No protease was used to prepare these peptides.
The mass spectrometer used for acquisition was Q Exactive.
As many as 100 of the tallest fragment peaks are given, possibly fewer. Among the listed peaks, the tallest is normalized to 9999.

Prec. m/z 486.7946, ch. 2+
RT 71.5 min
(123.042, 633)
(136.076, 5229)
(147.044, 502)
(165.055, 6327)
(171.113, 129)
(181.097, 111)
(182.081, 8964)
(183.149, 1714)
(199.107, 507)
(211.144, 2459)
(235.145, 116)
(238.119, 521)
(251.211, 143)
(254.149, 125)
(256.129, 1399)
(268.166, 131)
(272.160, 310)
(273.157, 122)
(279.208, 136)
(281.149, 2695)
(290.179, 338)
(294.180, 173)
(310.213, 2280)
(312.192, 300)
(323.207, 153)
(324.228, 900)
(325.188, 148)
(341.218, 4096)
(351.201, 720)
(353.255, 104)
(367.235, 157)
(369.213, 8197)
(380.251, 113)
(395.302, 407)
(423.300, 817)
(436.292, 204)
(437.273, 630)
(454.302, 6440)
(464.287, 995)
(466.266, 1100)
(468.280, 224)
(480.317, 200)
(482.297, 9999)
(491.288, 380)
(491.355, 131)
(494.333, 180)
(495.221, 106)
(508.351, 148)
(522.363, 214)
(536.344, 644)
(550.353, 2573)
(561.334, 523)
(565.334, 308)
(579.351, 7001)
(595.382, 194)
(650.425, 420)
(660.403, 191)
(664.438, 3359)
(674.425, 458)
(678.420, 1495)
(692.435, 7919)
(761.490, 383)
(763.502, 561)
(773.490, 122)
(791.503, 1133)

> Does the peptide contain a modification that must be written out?
None to report.

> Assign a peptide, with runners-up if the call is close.
LPTGIPIVY
Conf.: firm

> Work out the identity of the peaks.
136.076 imm Y | 171.113 internal GI | 181.097 internal PT-H2O | 182.081 y1 | 183.149 a2 | 199.107 internal PT | 211.144 b2 | 238.119 internal PTG-H2O | 254.149 internal TGI-H2O | 256.129 internal PTG | 268.166 internal GIP | 272.160 internal TGI | 281.149 y2 | 294.180 b3-H2O | 310.213 internal PIV | 312.192 b3 | 324.228 internal IPI | 341.218 a4 | 351.201 b4-H2O | 369.213 b4 | 423.300 internal IPIV | 454.302 a5 | 464.287 b5-H2O | 466.266 internal PTGIP | 482.297 b5 | 491.288 y4 | 561.334 b6-H2O | 579.351 b6 | 664.438 a7 | 674.425 b7-H2O | 692.435 b7 | 773.490 b8-H2O | 791.503 b8

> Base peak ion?
The signal at m/z 482.297 corresponds to b5, namely the first 5 residues (LPTGI), charge 1+.